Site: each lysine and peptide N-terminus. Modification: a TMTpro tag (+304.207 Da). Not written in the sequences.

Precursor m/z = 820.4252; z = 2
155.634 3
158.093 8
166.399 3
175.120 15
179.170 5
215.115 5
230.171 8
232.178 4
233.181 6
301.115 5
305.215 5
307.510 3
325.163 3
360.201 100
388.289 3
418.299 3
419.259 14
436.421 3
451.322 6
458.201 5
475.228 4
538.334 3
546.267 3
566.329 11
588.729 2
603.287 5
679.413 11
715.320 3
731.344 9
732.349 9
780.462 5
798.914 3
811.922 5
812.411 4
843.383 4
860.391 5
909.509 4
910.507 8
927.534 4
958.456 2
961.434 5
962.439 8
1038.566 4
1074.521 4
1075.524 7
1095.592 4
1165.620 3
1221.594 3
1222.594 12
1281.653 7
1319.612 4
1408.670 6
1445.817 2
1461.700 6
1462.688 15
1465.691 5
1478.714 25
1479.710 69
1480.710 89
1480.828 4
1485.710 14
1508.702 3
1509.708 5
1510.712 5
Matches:
1. NFLTEQGADGAGR 0.99
Matched intensity: 37%
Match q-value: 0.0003
Source protein: Neurogenic differentiation factor 2 (Neurod2, Q62414)
Residues: 215-227
Organism: Mus musculus
Precursor neutral mass: 1638.836 Da
Order not fixed by the main ion series: G10-G12
Ions assigned:
155.634 3 ?
158.093 8 y1-NH3
166.399 3 ?
175.120 15 y1
179.170 5 ?
215.115 5 y2-NH3
230.171 8 ?
232.178 4 ?
233.181 6 ?
301.115 5 int. GADG
305.215 5 whole tag
307.510 3 ?
325.163 3 ?
360.201 100 y4
388.289 3 ?
418.299 3 ?
419.259 14 b1
436.421 3 ?
451.322 6 ?
458.201 5 y5-NH3
475.228 4 y5
538.334 3 a2
546.267 3 y6
566.329 11 b2
588.729 2 ?
603.287 5 y7
679.413 11 b3
715.320 3 ?
731.344 9 y8
732.349 9 ?
780.462 5 b4
798.914 3 ?
811.922 5 ?
812.411 4 ?
843.383 4 ?
860.391 5 y9
909.509 4 b5
910.507 8 ?
927.534 4 ?
958.456 2 ?
961.434 5 y10
962.439 8 ?
1038.566 4 ?
1074.521 4 y11
1075.524 7 ?
1095.592 4 ?
1165.620 3 b8
1221.594 3 y12
1222.594 12 ?
1281.653 7 ?
1319.612 4 ?
1408.670 6 ?
1445.817 2 ?
1461.700 6 ?
1462.688 15 ?
1465.691 5 ?
1478.714 25 ?
1479.710 69 ?
1480.710 89 ?
1480.828 4 ?
1485.710 14 ?
1508.702 3 ?
1509.708 5 ?
1510.712 5 ?

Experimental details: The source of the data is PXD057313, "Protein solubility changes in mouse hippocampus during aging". Sample organism: Mus musculus. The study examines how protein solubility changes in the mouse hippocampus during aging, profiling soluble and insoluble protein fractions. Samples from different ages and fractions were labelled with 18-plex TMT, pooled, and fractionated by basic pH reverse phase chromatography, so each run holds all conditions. Conditions of this sample: run type: fraction series; material: hippocampus; fraction: 40. Digestion was done with trypsin. Instrument and fragmentation method: Orbitrap Exploris 480, HCD.